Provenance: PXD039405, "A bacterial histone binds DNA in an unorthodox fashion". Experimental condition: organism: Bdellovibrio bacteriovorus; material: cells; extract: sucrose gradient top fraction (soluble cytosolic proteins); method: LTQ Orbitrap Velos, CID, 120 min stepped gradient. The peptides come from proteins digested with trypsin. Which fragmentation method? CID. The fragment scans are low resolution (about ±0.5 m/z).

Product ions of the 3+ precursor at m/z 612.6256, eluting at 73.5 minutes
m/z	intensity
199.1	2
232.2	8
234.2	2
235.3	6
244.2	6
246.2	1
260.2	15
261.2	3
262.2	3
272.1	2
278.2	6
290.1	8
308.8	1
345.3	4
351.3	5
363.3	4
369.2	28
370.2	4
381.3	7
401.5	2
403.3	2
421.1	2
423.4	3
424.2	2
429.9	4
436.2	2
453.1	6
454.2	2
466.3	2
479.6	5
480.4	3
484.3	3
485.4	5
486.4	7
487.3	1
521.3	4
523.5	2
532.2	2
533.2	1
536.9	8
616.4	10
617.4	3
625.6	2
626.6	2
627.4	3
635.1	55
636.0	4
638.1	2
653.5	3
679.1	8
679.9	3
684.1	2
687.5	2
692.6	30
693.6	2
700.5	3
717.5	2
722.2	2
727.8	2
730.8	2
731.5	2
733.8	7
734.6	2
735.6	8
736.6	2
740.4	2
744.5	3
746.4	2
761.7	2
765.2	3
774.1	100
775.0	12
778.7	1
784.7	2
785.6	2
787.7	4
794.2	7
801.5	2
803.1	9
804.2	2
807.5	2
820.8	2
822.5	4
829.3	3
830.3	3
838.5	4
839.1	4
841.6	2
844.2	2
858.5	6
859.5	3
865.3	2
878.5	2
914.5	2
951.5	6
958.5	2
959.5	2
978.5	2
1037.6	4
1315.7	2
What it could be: {"C[+57.0215]EYDPVTLGGKPTADGR": "99%"}
Precursor error: +1.6 ppm
Cleavages seen: 12 of 16
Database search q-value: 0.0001
Organism: Bdellovibrio bacteriovorus
Observed mass: 1834.855 Da
Residues whose order the peaks leave open: P5-V6, T13-D15, G16-R17
Ions assigned:
- 232.2: y2
- 260.2: y5^2
- 272.1: b2-H2O
- 290.1: b2
- 429.9: y9^2
- 453.1: b3
- 454.2: b3+i
- 486.4: y10^2
- 536.9: y11^2
- 616.4: y6
- 617.4: y6+i
- 635.1: y13^2
- 692.6: y14^2
- 744.5: y7
- 774.1: y15^2
- 801.5: y8
- 803.1: b15^2
- 838.5: y16^2
- 858.5: y9
- 859.5: y9+i
- 978.5: b8